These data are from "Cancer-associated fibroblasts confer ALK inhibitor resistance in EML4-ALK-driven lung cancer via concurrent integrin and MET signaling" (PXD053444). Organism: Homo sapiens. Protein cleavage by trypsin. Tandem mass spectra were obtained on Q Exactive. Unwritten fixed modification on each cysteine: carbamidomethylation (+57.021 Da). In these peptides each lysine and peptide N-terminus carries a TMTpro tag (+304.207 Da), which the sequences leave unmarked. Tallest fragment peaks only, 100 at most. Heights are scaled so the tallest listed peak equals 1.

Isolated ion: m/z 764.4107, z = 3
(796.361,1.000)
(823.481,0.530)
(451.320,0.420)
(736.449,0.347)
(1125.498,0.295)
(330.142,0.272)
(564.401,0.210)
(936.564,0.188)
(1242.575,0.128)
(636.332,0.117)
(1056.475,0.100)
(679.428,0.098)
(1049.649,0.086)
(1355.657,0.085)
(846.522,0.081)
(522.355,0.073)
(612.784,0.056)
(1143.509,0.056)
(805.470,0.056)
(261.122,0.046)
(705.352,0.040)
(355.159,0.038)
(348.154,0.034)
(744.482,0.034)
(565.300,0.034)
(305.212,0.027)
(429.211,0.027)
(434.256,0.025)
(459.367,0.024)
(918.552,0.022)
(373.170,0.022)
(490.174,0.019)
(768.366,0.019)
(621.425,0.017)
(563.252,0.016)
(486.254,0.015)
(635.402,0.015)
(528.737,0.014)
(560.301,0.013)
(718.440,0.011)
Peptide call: EMACPYSVLISGDIK [very strong]
Formula: C89[13C]14H169N19[15N]4O30S2
Precursor error: -4.2 ppm
Backbone bonds with an ion: 13 of 14
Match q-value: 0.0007
Protein's organism: Homo sapiens
Precursor neutral mass: 2290.210 Da
Residues the ladder does not order: P5-Y6
Peak assignments: 796.36 is b4, 823.48 is y5, 451.32 is y1, 736.45 is y4, 1125.50 is b7-H2O, 330.14 is int PYS-H2O, 564.40 is y2, 936.56 is y6, 1242.58 is b8, 636.33 is b3, 1056.48 is b6, 679.43 is y3, 1049.65 is y7, 1355.66 is b9, 1143.51 is b7, 805.47 is y5-H2O, 261.12 is int PY, 348.15 is int PYS, 565.30 is b2, 305.21 is tag ion, 434.26 is b1, 918.55 is y6-H2O, 373.17 is int ISGD, 768.37 is a4, 718.44 is y4-H2O